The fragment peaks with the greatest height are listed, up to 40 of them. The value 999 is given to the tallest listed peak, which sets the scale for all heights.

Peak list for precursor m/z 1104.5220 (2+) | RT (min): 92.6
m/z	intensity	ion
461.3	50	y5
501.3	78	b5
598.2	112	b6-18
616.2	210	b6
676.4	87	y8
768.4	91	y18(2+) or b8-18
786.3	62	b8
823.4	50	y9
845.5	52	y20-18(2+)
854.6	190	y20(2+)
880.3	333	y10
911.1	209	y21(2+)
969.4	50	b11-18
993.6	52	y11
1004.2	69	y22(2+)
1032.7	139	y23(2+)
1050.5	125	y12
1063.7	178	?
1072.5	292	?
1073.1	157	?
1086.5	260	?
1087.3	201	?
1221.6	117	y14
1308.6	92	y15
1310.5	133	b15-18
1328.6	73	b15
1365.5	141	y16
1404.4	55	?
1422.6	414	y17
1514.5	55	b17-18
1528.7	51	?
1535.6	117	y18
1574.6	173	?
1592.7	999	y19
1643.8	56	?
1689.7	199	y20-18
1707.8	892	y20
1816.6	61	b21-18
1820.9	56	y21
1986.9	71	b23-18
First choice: GSGWLN[+0.9840]GLGGSGNGLGM[+15.9949]GSASGLGK (confidence 0.99)
Formula: C91H146N28O34S | Monoisotopic mass: 2207.0277 Da | Intensity explained: 79% | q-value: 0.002 | Source protein: Spider silk-constituting element SpiCE-NMi1 (SpiCE-NMi1, A0A8X6WI55) | Organism: Trichonephila clavipes | Order not shown by the fragments: G1-S2, G12-N13, G18-A20, S21-K25

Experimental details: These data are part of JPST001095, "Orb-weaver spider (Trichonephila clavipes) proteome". The material is from Trichonephila clavipes. The sample: material: dragline silk. Protease used: trypsin. Data were collected on LTQ Orbitrap. Fragments were measured at unit resolution, so match them within 0.5 m/z.